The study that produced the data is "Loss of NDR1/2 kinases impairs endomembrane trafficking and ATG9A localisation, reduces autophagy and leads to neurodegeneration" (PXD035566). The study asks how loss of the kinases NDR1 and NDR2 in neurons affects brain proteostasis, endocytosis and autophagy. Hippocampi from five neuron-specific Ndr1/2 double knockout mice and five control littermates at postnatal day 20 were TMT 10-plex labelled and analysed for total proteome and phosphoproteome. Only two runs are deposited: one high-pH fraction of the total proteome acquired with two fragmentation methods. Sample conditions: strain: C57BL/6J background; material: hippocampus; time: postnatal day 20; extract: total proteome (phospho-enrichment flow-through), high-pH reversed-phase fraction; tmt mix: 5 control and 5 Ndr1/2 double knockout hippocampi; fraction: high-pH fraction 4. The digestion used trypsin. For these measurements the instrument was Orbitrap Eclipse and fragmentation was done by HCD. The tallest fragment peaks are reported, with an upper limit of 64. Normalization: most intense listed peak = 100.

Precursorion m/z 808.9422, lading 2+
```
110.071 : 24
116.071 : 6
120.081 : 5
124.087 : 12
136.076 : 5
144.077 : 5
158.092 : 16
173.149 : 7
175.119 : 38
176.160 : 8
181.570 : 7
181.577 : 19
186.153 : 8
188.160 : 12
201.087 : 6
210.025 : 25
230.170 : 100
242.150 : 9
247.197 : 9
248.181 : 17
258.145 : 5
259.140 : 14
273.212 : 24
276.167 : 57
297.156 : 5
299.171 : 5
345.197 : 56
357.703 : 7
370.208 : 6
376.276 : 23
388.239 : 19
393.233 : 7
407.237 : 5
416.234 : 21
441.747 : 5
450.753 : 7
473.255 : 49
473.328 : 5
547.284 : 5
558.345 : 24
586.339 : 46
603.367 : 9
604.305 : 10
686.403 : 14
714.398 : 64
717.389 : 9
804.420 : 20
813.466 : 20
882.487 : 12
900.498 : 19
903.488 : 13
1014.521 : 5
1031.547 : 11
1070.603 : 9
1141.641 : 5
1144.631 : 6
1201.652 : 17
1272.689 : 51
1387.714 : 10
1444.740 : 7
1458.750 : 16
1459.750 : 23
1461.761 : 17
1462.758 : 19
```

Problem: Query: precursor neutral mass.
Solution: 1615.870 Da, calculated as (m/z − 1.00728) × 2.

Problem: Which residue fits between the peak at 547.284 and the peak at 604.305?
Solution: With a residue mass of 57.021, glycine (G) matches the gap of 57.021.

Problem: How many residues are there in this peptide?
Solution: It has 14 residues.

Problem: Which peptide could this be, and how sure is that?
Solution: {"(tmt)-DAGLQVSLGAAETR": "99%"}

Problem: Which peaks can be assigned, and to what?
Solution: 158.092 y1-NH3 | 175.119 y1 | 201.087 int. AE | 230.170 intact tag | 242.150 int. LQ | 258.145 int. SLG | 259.140 y2-NH3 | 276.167 y2 | 299.171 int. GLQ | 345.197 b1 | 370.208 int. AGLQ | 388.239 a2 | 416.234 b2 | 473.255 b3 | 547.284 y5 | 558.345 a4 | 586.339 b4 | 604.305 y6 | 686.403 a5 | 714.398 b5 | 717.389 y7 | 804.420 y8 | 813.466 b6 | 882.487 b7-H2O | 900.498 b7 | 903.488 y9 | 1014.521 y10-NH3 | 1031.547 y10 | 1070.603 b9 | 1141.641 b10 | 1144.631 y11 | 1201.652 y12 | 1272.689 y13

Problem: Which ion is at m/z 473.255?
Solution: The peak at m/z 473.255 is the ion b3, which here means the first 3 residues (DAG), charge 1+.

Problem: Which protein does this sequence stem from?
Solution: G protein-regulated inducer of neurite outgrowth 1 (Gprin1, Q3UNH4), residues 774 to 787.

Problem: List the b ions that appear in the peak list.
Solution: b1, b2, b3, b4, b5, b6, b7, b9 and b10.

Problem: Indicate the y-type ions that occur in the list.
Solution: y1, y2, y5, y6, y7, y8, y9, y10, y11, y12 and y13.